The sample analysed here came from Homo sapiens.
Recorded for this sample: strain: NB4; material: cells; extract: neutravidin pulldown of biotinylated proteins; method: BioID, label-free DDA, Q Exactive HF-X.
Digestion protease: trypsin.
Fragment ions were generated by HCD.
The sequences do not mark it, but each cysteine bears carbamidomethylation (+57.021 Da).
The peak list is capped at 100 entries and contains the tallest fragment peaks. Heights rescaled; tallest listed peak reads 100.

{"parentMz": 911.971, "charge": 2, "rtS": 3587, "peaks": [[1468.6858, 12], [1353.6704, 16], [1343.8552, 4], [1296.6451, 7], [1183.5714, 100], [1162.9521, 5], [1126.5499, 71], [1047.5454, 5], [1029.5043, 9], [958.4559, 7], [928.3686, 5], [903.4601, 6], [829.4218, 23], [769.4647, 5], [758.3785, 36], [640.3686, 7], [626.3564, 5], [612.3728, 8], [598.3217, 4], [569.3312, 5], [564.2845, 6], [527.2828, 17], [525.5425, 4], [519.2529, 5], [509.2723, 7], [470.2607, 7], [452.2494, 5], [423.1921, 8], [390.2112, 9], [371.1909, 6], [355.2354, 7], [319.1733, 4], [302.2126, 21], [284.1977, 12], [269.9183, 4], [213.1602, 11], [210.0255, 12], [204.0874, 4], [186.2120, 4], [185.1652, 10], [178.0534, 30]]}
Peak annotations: 319.17 y3 +SGR; 390.21 y4 +A; 519.25 y5 +E; 758.38 y8 +PAA; 829.42 y9 +A; 958.46 y10 +E; 1029.50 y11 +A; 1126.55 y12 +P; 1183.57 y13 +G; 1296.65 y14 +L; 1353.67 y15 +G; 1468.69 y16 +D; 213.16 b2 +VL; 284.20 b3 +A; 355.24 b4 +A; 470.26 b5 +D; 527.28 b6 +G; 640.37 b7 +L; 452.25 b5-H2O; 509.27 b6-H2O; 1047.55 b12-H2O; 185.17 a2; 612.37 a7; 903.46 prec-NH3++; 371.19 int. LAAD
Best hit: VLAADGLGPAEAPAAEASGR (99%)
Explained intensity: 76%
Backbone bonds with an ion: 14 of 19
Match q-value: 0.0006
Measured neutral mass: 1821.927 Da
Peptide ends: one end was not made by the enzyme
Residues whose order the peaks leave open: V1-L2, P13-A15, S18-R20